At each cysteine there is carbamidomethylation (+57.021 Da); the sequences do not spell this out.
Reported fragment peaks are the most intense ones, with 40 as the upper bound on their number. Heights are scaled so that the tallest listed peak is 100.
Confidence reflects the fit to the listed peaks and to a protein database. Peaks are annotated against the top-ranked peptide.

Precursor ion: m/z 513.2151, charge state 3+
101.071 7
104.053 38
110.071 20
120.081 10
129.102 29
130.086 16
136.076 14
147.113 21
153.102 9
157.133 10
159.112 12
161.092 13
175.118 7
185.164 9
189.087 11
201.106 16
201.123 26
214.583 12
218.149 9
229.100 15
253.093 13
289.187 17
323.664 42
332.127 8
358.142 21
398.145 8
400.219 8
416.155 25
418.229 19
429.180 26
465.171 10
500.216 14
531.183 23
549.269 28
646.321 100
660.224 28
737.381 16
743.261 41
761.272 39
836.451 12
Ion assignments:
104.053 → M immonium
110.071 → H immonium
129.102 → y1-H2O
130.086 → y1-NH3
136.076 → Y immonium
147.113 → y1
201.106 → y4-NH3 2+
201.123 → y2-NH3
218.149 → y2
229.100 → int MP
253.093 → int HD
289.187 → y3
323.664 → y6 2+
332.127 → int MEA
358.142 → int PME
398.145 → b3-H2O
400.219 → y4-H2O
416.155 → b3
418.229 → y4
429.180 → int PMEA
500.216 → int PMEAA
531.183 → b4
549.269 → y5
646.321 → y6
660.224 → b5
743.261 → b6-H2O
761.272 → b6
Candidates:
1) DYHDETMPMEAAK - 99%
Chemical formula: C64H96N16O24S2; Calculated monoisotopic mass: 1536.6225 Da; Explained intensity: 83%; Cleavages seen: 10 of 12; Precursor neutral mass: 1536.623 Da; Residues whose order the peaks leave open: D1-H3

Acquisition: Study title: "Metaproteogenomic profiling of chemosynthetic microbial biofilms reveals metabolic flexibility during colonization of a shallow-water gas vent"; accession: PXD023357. Conditions of this sample: organism: microbial mat metagenome (Epsilon- and Gammaproteobacteria); material: filamentous microbial biofilm; setting: shallow-water marine gas vent, about 3 m depth; extract: total protein, Laemmli buffer and urea, in-gel trypsin digest; method: label-free nanoLC-MS/MS, C18, Q Exactive HF, data-dependent acquisition. The protein sample was treated with trypsin for digestion.